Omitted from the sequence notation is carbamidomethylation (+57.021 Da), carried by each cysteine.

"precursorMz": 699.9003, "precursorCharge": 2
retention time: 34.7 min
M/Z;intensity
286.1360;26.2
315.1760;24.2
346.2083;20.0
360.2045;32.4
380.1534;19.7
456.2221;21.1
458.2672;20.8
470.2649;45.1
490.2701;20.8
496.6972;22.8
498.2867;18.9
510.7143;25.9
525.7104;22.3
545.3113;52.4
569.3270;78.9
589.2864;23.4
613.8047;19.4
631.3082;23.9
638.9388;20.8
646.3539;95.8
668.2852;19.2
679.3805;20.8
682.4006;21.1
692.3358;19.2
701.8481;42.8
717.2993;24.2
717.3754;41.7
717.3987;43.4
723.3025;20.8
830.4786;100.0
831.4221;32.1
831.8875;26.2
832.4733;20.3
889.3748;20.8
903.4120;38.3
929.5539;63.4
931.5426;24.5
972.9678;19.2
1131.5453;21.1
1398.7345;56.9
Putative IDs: {"LAGEVVLATSVPSR": "90%"}
Modifications: none | Elemental formula: C61H107N17O20 | Intensity explained: 40% | Cleavages seen: 6 of 13 | Protein: Type I secretion protein CdzB, adaptor (cdzB, A0A0H3C5E3) | Position in protein: 17-30 | Protein's organism: Caulobacter vibrioides | Precursor neutral mass: 1397.786 Da
Ion assignments: 458.2672 is y(4) | 470.2649 is b(5) | 545.3113 is y(5) | 569.3270 is b(6) | 646.3539 is y(6) | 682.4006 is b(7) | 717.3987 is y(7) | 830.4786 is y(8) | 929.5539 is y(9)

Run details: Derived from Caulobacter vibrioides NA1000. Conditions of this sample: strain: NA1000; material: whole cells. Cleavage enzyme: trypsin. Acquisition was done on timsTOF Pro.